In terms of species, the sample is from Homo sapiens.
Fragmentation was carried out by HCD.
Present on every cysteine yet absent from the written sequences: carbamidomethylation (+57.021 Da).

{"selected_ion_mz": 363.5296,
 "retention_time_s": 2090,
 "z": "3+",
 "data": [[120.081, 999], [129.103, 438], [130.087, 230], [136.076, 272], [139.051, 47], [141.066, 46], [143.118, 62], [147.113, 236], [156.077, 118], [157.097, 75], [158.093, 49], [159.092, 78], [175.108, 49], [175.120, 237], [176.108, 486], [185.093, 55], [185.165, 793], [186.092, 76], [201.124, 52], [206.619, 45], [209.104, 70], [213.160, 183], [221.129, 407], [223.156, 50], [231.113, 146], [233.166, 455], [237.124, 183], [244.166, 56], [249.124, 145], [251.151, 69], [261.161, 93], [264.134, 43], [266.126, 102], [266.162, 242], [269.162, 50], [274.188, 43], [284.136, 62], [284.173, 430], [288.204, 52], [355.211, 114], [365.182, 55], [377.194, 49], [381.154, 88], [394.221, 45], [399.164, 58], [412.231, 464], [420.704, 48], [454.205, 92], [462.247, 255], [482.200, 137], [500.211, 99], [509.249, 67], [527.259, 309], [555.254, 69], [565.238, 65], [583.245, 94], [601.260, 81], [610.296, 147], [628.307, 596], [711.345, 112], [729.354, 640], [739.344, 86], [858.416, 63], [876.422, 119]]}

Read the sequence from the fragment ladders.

Precursor neutral mass is 1087.567 Da (m/z 363.5296, charge state 3+).

Stepping through the y ions from the C-terminus, beginning from water plus a proton (19.018):
y1 147.113: +128.095 = K
y2 284.173: +137.060 = H
y3 355.211: +71.038 = A
y4 412.231: +57.020 = G
y5 527.259: +115.028 = D
y6 628.307: +101.048 = T
y7 729.354: +101.047 = T
y8 876.422: +147.068 = F
Delta (MH+ - last y): 212.15 = a mass that would fit L/I + V

Reading, N- to C-terminus: [212.15]FTTDGAHK (unresolved stretches are given as masses).

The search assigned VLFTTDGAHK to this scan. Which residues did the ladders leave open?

VL accounts for the 212.15 gap (calc. 212.152).
The peptide's calculated mass is 1087.566 Da.

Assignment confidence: firm
Peaks accounted for:
120.08 → Imm-F
129.10 → y1-H2O
130.09 → y1-NH3
147.11 → y1
185.17 → a2
206.62 → y4(2+)
209.10 → int. AH
213.16 → b2
221.13 → int. FT-CO
231.11 → int. FT-H2O
233.17 → int. LF-CO
249.12 → int. FT
261.16 → int. LF
264.13 → y5(2+)
266.13 → int. GAH
266.16 → y2-H2O
284.17 → y2
355.21 → y3
365.18 → y7(2+)
381.15 → int. DGAH
394.22 → y4-H2O
412.23 → y4
509.25 → y5-H2O
527.26 → y5
610.30 → y6-H2O
628.31 → y6
711.35 → y7-H2O
729.35 → y7
858.42 → y8-H2O
876.42 → y8